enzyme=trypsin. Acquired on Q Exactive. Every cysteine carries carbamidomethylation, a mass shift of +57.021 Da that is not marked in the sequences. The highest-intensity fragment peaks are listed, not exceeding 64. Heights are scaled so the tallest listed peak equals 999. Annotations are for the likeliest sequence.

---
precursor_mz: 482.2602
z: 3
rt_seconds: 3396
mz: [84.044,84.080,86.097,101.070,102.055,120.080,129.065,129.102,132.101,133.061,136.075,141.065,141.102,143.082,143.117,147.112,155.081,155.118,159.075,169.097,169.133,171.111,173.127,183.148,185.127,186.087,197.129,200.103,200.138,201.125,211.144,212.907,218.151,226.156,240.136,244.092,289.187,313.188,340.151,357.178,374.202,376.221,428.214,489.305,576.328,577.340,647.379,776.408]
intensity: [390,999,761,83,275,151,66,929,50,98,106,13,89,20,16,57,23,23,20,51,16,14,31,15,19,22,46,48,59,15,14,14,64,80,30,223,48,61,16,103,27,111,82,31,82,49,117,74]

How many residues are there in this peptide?
The peptide has 14 residues.

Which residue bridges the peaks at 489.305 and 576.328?
Here the gap is 87.023, a match for serine (S) with its residue mass of 87.032.

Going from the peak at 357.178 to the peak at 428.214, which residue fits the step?
That is a gap of 71.036, so it matches alanine (A) (residue mass 71.037).

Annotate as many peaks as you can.
147.112: y1, 218.151: y2, 289.187: y3, 376.221: y4, 489.305: y5, 576.328: y6, 647.379: y7, 776.408: y8, 244.092: b2, 357.178: b3, 428.214: b4, 129.102: y1-H2O, 200.138: y2-H2O, 201.125: y2-NH3, 340.151: b3-NH3, 313.188: internal QIA, 84.044: imm E-H2O, 84.080: imm K-NH3, 86.097: imm L/I, 101.070: imm Q, 102.055: imm E

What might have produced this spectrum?
DQIAQLEASLSAAK
Chance of being right: 99%